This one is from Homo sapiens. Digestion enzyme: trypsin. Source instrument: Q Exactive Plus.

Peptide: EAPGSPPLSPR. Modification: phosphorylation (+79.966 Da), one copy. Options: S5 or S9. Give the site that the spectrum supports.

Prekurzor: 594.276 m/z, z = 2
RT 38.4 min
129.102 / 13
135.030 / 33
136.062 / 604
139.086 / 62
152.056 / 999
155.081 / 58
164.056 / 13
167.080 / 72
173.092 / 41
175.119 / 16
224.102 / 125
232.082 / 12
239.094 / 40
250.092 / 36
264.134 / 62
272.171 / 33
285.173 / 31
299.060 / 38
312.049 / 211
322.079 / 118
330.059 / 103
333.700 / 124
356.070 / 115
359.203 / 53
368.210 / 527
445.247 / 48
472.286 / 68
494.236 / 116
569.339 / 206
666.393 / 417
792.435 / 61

The site that agrees with y6++ at 333.700, y5 at 569.339 and y6 at 666.393 is S5 and not S9. The answer is S5, corresponding to EAPGS[+79.9663]PPLSPR.

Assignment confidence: confident, 99%
Fragment annotation:
m/z 173.092: a2
m/z 175.119: y1
m/z 272.171: y2
m/z 285.173: y5++
m/z 322.079: int. PGS[+79.9663]
m/z 333.700: y6++
m/z 359.203: y3
m/z 368.210: y7-H3PO4++
m/z 445.247: y9-H3PO4++
m/z 472.286: y4
m/z 494.236: y9++
m/z 569.339: y5
m/z 666.393: y6
m/z 792.435: y8-H3PO4